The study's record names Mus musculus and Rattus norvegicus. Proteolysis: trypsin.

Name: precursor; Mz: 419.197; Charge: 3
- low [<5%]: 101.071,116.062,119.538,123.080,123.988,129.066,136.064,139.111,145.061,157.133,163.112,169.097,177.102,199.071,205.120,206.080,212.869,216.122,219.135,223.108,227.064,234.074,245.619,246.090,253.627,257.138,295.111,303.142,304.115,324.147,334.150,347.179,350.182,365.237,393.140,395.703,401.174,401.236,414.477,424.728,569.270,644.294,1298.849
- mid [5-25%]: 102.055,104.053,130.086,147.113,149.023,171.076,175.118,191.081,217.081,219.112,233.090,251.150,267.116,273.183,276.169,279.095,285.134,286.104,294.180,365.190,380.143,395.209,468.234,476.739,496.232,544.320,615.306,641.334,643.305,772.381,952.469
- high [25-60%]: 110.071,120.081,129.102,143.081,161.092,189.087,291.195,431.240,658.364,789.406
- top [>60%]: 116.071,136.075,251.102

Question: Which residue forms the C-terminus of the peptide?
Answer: K = lysine.

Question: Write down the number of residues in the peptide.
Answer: The peptide is 10 residues long.

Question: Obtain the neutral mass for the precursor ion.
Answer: Neutral mass = 3 × (m/z − 1.00728) = 1254.569 Da.

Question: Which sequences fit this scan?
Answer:
  STDYMNLHFK [almost certain, 99%]

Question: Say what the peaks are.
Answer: 147.113 [y1] | 294.180 [y2] | 431.240 [y3] | 216.122 [y3++] | 544.320 [y4] | 658.364 [y5] | 789.406 [y6] | 395.209 [y6++] | 952.469 [y7] | 476.739 [y7++] | 189.087 [b2] | 304.115 [b3] | 129.102 [y1-H2O] | 130.086 [y1-NH3] | 276.169 [y2-H2O] | 641.334 [y5-NH3] | 772.381 [y6-NH3] | 171.076 [b2-H2O] | 286.104 [b3-H2O] | 161.092 [a2] | 199.071 [TD-H2O internal] | 217.081 [TD internal] | 246.090 [MN internal] | 251.102 [DY-CO internal] | 251.150 [LH internal] | 257.138 [HF-CO internal] | 267.116 [YM-CO internal] | 279.095 [DY internal] | 285.134 [HF internal] | 295.111 [YM internal] | 365.190 [NLH internal] | 380.143 [TDY internal] | 496.232 [MNLH internal] | 104.053 [imm M] | 110.071 [imm H] | 120.081 [imm F] | 136.075 [imm Y]

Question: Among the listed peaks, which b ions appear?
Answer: b2 and b3.

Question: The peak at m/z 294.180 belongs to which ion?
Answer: The peak at m/z 294.180 is the ion y2, which here means the last 2 residues (FK), charge 1+.